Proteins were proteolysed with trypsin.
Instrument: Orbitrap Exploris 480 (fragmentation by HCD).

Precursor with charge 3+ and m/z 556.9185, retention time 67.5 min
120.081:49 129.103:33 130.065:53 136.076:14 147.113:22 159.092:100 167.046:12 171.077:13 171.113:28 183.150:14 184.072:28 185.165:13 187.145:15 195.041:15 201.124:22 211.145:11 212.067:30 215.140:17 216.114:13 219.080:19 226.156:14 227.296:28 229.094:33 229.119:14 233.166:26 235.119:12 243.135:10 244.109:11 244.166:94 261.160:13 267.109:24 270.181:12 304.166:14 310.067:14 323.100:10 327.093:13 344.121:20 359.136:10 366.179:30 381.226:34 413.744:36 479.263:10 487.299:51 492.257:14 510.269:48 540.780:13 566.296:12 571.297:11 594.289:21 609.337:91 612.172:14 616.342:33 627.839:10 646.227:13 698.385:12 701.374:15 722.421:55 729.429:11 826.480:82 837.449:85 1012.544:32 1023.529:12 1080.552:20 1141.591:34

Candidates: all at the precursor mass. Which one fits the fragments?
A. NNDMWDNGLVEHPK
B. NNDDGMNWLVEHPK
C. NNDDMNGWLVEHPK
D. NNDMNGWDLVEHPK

D = NNDMNGWDLVEHPK. The number of matched b and y ions is 8 for A, 8 for B, 8 for C and 13 for D.

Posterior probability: 99%
Assignments: y1 +K (147.113) | y2 +P (244.166) | y3 +H (381.226) | y4 +E (510.269) | y5 +V (609.337) | y6 +L (722.421) | y7 +D (837.449) | y8 +W (1023.529) | y9 +G (1080.552) | y9^2 (540.780) | b2 +NN (229.094) | b3 +D (344.121) | b6 +MNG (646.227) | y1-18 (129.103) | y2-18 (226.156) | y4-18 (492.257) | b2-17 (212.067) | b3-17 (327.093) | internal-DL-28 (201.124) | internal-GW-28 (216.114) | internal-DL (229.119) | internal-HP (235.119) | internal-GW (244.109) | internal-EH (267.109) | internal-GWD (359.136) | internal-VEH (366.179) | internal-LVEH (479.263) | W immonium (159.092)